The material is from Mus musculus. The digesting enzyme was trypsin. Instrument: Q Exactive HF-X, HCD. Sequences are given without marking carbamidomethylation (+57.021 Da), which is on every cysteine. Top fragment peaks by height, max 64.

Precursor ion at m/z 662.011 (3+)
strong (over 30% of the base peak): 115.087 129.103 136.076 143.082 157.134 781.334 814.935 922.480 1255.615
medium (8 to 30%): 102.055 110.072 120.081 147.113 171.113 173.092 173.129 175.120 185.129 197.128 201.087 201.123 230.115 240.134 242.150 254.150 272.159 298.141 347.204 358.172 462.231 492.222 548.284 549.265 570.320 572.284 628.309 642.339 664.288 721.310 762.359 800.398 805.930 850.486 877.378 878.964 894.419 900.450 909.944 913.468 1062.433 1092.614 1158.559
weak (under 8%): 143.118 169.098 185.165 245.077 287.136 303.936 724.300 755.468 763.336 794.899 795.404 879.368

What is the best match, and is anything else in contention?
LASLSEKPPAIDW[+3.9949]AYYR (0.90)

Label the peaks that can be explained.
{"102.055": "imm(E)", "136.076": "imm(Y)", "157.134": "a2", "175.120": "y1", "185.129": "b2", "254.150": "b3-H2O", "272.159": "b3", "572.284": "y4", "628.309": "y10(2+)", "762.359": "y5", "800.398": "y13(2+)", "877.378": "y6", "900.450": "y15(2+)", "1158.559": "y9", "1255.615": "y10"}

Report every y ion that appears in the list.
y1, y4, y5, y6, y9, y10, y13 and y15.